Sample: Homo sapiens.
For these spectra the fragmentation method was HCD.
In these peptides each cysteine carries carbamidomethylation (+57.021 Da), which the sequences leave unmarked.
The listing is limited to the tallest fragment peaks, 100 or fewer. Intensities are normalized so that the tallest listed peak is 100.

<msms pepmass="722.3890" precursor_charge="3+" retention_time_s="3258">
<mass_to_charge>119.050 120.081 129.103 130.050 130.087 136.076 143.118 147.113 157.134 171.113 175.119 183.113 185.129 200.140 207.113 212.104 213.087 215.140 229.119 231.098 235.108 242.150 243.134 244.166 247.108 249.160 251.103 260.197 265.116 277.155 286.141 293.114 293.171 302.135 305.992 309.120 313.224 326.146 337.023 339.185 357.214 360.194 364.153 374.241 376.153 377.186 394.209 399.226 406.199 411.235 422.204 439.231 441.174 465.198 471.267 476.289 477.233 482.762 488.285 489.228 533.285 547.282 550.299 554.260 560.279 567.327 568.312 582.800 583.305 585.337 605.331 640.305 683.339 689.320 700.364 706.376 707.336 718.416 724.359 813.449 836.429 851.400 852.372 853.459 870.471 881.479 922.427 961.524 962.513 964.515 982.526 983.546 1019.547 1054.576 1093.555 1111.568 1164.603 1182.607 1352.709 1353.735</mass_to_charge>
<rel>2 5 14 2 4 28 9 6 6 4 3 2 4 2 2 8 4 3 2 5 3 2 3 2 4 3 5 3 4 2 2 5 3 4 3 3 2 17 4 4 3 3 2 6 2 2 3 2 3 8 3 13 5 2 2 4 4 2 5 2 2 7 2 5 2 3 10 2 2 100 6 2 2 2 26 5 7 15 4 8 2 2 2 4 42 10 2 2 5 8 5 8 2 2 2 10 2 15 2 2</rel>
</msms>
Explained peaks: y1 = 147.113, y2 = 260.197, y3 = 374.241, y4 = 488.285, y5 = 585.337, y5 2+ = 293.171, y6 = 700.364, y7 = 813.449, y8 = 870.471, y9 = 983.546, b3 = 313.224, b4 = 476.289, b5 = 605.331, b6 = 718.416, b7 = 881.479, b8 = 982.526, b9 = 1111.568, b10 = 1182.607, b12 = 1352.709, y1-H2O = 129.103, y1-NH3 = 130.087, y3-NH3 = 357.214, y5-NH3 = 568.312, y6-NH3 = 683.339, y15-H2O 2+ = 836.429, b8-H2O = 964.515, b8-H2O 2+ = 482.762, b9-H2O = 1093.555, b9-H2O 2+ = 547.282, b10-H2O = 1164.603, b10-H2O 2+ = 582.800, LG-CO internal = 143.118, LA-CO internal = 157.134, LG internal = 171.113, LA internal = 185.129, AY-CO internal = 207.113, PN internal = 212.104, DP internal = 213.087, EL-CO internal = 215.140, ID internal = 229.119, TE internal = 231.098, AY internal = 235.108, ALG internal = 242.150, EL internal = 243.134, YT-H2O internal = 247.108, LY-CO internal = 249.160, YT internal = 265.116, LY internal = 277.155, GID internal = 286.141, YE internal = 293.114, TEA internal = 302.135, PNN internal = 326.146, AYE internal = 364.153, LGID internal = 399.226, YEL internal = 406.199, PNNI internal = 439.231, DPNN internal = 441.174, YTEA internal = 465.198, LAYE internal = 477.233, immonium Y = 136.076, b10-H2O 2+ isotope = 583.305
Peptide: KLAYELYTEALGIDPNNIK
ID confidence: 98%
Formula: C99H157N23O31
Mass error: +1.7 ppm
Explained intensity: 81%
Bond coverage: 16 of 18
Source protein: DnaJ homolog subfamily C member 7 (DNAJC7, Q99615)
Species: Homo sapiens
Observed mass: 2164.145 Da
Residues whose order the peaks leave open: K1-A3